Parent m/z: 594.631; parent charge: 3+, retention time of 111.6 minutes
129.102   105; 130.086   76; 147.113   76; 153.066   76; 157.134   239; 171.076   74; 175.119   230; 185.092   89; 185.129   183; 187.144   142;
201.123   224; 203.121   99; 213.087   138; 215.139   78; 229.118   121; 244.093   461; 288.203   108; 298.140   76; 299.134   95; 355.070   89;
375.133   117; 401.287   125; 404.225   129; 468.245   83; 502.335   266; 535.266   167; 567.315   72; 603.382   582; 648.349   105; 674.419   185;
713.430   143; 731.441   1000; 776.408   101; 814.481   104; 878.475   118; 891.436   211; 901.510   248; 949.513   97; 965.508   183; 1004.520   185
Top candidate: no peptide assigned

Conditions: Species sampled: Dicentrarchus labrax. The sample: material: liver; time: 85 days of feeding. Peptides were produced with trypsin as the protease. Instrument = Q Exactive.